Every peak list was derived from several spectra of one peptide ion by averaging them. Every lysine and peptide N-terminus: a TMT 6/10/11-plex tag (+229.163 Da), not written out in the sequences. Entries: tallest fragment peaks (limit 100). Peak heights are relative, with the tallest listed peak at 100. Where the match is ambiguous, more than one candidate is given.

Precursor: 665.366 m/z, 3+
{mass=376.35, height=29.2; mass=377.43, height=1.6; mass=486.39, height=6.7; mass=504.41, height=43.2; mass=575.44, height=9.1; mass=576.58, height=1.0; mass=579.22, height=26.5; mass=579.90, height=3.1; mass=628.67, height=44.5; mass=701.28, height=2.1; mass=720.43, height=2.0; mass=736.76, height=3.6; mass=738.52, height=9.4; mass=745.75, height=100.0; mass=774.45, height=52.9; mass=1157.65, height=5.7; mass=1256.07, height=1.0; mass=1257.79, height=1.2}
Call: IEEELGDAAVYAGAK
Reliability: 0.90
Theoretical neutral mass: 1993.0774 Da
Bond coverage: 6 of 14
Protein: Enolase 1 (ENO1, P26301)
Protein's organism: Zea mays
Fragment assignments: 376.35 y1, 377.43 y1 iso1, 486.39 y3-18, 504.41 y3, 575.44 y4, 576.58 y4 iso1, 579.22 b9^2, 628.67 b10^2, 701.28 b11-18^2, 736.76 b12-18^2, 738.52 y5, 745.75 b12^2, 774.45 b13^2, 1157.65 b9

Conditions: Species of origin: Zea mays. Fragmentation mode: CID. Low-resolution MS/MS; allow 0.5 m/z on fragment masses.